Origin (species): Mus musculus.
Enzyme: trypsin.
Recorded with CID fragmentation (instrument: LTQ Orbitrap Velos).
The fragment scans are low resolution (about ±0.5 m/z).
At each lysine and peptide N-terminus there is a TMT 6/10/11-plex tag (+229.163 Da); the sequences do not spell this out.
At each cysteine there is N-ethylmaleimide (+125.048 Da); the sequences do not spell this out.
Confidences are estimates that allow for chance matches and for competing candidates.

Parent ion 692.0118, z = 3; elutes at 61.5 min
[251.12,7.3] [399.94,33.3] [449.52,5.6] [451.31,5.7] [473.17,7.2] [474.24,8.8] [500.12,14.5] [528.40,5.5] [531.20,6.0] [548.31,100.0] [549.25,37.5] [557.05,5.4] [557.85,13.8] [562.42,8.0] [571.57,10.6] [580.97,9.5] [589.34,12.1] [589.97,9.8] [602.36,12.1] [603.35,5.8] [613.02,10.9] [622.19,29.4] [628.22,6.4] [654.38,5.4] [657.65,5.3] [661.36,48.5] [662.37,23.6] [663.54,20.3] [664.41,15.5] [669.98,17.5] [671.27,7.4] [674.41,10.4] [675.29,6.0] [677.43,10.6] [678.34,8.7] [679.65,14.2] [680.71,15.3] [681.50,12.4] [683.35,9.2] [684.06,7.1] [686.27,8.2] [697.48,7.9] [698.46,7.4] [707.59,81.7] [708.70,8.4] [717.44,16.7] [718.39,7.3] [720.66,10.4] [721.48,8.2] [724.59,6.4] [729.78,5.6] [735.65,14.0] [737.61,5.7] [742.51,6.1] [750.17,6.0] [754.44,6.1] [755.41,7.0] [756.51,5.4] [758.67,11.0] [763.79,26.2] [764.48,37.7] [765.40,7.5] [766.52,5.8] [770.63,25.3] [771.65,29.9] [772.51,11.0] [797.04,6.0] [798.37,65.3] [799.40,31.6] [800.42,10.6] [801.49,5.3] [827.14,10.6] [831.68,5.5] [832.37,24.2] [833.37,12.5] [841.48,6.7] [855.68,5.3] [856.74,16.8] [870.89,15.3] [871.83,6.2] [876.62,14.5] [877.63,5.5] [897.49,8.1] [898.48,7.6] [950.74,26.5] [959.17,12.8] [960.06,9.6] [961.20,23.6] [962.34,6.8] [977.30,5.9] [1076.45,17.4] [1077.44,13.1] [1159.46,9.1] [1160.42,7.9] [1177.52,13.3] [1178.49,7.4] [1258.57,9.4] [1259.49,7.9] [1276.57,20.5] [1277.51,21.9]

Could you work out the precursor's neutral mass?
It comes to 2073.014 Da, via (m/z − 1.00728) × 3.

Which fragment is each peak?
y3 +FER (451.31) | y4 +P (548.31) | y5 +L (661.36) | y6 +H (798.37) | y6^2 (399.94) | y7 +V (897.49) | y11^2 (679.65) | b2 +ML (474.24) | b3 +Q (602.36) | b4 +D (717.44) | b5 +D (832.37) | b7 +ED (1076.45) | b8 +T (1177.52) | b8^2 (589.34) | b9 +V (1276.57) | b10^2 +H (707.59) | b11^2 +L (763.79) | b14^2 +PFE (950.74) | y4-17 (531.20) | b8-18 (1159.46) | b9-18 (1258.57) | precursor-18^3 (686.27) | y4+i (549.25) | b3+i (603.35) | y5+i (662.37) | b4+i (718.39) | y6+i (799.40) | b5+i (833.37) | b7+i (1077.44) | b8-18+i (1160.42) | b8+i (1178.49) | b9-18+i (1259.49)

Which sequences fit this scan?
- MLQDDEDTVHLPFER (prob. 99%)

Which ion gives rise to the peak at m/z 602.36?
mz=602.36; ion=b3; description=the first 3 residues (MLQ), charge 1+